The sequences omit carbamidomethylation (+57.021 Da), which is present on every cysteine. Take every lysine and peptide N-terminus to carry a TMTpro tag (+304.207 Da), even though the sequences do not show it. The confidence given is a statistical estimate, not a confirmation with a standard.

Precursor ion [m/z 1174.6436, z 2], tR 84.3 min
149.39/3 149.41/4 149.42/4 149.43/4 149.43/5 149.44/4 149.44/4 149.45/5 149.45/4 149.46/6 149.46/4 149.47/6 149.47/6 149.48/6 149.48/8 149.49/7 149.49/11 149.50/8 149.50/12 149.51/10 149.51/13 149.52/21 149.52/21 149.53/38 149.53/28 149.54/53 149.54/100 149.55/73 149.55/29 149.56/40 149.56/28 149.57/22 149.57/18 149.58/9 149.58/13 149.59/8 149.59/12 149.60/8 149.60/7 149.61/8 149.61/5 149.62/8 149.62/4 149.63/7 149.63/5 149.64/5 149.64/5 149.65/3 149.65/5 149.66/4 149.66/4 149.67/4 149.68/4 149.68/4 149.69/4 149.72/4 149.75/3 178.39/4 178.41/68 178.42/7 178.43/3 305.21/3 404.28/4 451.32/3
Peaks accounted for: 305.21 (cleaved tag), 404.28 (b1)
Candidate: VIEVGNNDIDDVNIIVFR
Confidence in the match: 60%
Close rivals: n/a

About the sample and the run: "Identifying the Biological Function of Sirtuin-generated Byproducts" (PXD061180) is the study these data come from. The sample was obtained from Homo sapiens. The digesting enzyme was trypsin. Acquisition: HCD on Orbitrap Fusion Lumos.